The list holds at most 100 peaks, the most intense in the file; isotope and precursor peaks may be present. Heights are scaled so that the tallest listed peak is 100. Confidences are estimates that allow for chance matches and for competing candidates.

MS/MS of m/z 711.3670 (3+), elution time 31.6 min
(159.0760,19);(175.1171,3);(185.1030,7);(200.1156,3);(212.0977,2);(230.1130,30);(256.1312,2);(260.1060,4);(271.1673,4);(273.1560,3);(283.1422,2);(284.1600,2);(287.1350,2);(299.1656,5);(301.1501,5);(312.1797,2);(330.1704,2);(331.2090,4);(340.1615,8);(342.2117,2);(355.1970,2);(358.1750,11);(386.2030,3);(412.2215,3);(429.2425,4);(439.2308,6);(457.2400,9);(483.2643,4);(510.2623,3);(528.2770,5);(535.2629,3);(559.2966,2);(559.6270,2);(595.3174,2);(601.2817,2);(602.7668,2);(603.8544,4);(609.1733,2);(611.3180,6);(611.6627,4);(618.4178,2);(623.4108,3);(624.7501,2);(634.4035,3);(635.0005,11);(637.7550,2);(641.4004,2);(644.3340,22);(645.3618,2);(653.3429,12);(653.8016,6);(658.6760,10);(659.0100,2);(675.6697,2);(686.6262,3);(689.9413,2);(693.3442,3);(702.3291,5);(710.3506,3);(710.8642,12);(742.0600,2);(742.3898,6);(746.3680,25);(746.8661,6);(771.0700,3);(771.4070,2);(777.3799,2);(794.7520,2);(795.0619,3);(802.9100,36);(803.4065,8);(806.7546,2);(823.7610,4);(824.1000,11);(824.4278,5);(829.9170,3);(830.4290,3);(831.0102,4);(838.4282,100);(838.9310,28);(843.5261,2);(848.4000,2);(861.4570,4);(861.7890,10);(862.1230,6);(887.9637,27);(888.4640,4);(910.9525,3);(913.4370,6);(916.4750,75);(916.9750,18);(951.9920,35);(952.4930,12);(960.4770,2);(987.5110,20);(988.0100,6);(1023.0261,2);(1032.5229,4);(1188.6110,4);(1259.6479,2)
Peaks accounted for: 175.1171 y(1) +R, 331.2090 y(3) +GV, 644.3340 y(6) +SPE, 913.4370 y(9) +PGD, 746.3680 y(14)^2+, 802.9100 y(15)^2+ +L, 838.4282 y(16)^2+ +A, 887.9637 y(17)^2+ +V, 916.4750 y(18)^2+ +G, 951.9920 y(19)^2+ +A, 635.0005 y(19)^3+, 987.5110 y(20)^2+ +A, 658.6760 y(20)^3+, 1023.0261 y(21)^2+ +A, 159.0760 b(2) +SA, 230.1130 b(3) +A, 301.1501 b(4) +A, 358.1750 b(5) +G, 457.2400 b(6) +V, 528.2770 b(7) +A, 702.3291 y(13)-17^2+, 829.9170 y(16)-17^2+, 283.1422 b(4)-18, 340.1615 b(5)-18, 439.2308 b(6)-18, 510.2623 b(7)-18, 273.1560 a(4), 429.2425 a(6), 659.0100 y(20)^3+ isotope, 746.8661 y(14)^2+ isotope, 803.4065 y(15)^2+ isotope, 838.9310 y(16)^2+ isotope, 888.4640 y(17)^2+ isotope, 916.9750 y(18)^2+ isotope, 952.4930 y(19)^2+ isotope, 988.0100 y(20)^2+ isotope
Peptide: SAAAGVALADVHRPGDSPEGVR
Reliability: 99%
Modifications: none
Chemical formula: C89H146N30O31
Calculated monoisotopic mass: 2131.0770 Da
Precursor neutral mass: 2131.079 Da
Order taken from the database: A9-R13, P14-D16, S17-E19, G20-V21

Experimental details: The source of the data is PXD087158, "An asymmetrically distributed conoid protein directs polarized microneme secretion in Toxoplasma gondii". Species of origin: Toxoplasma gondii ME49. Conditions of this sample: extract: streptavidin enrichment of biotinylated proteins, in-gel tryptic digest. Digestion protease: trypsin.